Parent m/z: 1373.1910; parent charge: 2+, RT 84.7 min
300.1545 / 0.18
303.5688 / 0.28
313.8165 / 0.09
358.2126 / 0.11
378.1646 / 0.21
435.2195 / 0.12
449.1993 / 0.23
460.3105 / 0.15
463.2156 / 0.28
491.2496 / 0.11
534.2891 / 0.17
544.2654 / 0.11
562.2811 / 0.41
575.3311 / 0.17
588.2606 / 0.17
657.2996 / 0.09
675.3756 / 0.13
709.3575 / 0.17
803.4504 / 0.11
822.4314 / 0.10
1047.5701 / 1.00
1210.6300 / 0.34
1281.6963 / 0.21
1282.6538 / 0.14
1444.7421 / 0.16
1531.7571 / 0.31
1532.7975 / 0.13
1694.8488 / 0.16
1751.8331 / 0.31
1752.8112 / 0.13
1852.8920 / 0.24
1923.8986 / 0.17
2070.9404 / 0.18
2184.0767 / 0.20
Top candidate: AIDYVIFATGYSYAYPFLDDSIIK
Est. probability: 99%
PTMs: none | Molecular formula: C133H189N25O38 | Error: +1.8 ppm | Bonds covered: 16 of 23 | From protein: Flavin-containing monooxygenase 3 (FMO3, Q8HYJ9) | Protein positions: 321-344 | Taxon: Bos taurus | Measured neutral mass: 2744.367 Da
Ions assigned: b3 (300.1545); internal PFL (358.2126); internal DYV (378.1646); a4 (435.2195); y4 (460.3105); b4 (463.2156); internal IDYV (491.2496); a5 (534.2891); b5 (562.2811); y5 (575.3311); internal PFLDD (588.2606); b6 (675.3756); y7 (803.4504); b7 (822.4314); y9 (1047.5701); y10 (1210.6300); y11 (1281.6963); y12 (1444.7421); y13 (1531.7571); y14 (1694.8488); y15 (1751.8331); y16 (1852.8920); y19 (2184.0767)

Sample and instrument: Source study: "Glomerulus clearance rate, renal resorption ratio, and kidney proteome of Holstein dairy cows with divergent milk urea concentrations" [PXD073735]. Sample from Bos taurus. Conditions of this sample: strain: German Holstein; material: kidney cortex and medulla; medium: total mixed ration, 15% crude protein. Digested with trypsin. Data were collected on Q Exactive HF.